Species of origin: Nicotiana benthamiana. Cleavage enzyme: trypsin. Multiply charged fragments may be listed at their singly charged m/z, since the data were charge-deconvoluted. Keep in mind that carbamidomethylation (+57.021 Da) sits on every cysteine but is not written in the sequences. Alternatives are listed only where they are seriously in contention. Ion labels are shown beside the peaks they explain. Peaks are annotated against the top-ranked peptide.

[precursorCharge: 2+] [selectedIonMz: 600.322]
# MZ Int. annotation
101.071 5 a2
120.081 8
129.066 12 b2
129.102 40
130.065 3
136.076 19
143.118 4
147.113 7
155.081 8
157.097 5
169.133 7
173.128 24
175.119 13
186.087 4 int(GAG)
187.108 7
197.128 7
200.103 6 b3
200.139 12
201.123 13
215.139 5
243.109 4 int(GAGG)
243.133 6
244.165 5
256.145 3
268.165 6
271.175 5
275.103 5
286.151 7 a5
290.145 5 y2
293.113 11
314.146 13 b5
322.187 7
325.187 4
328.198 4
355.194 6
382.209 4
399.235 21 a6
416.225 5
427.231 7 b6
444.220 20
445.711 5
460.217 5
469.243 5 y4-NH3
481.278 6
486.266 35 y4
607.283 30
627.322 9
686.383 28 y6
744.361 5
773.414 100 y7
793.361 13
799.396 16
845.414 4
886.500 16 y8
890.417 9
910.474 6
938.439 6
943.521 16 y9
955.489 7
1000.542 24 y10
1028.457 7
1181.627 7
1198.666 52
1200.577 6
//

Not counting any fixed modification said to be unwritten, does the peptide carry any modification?
None to report.

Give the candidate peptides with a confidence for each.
{"AGAGGISSLPVRD": "high"}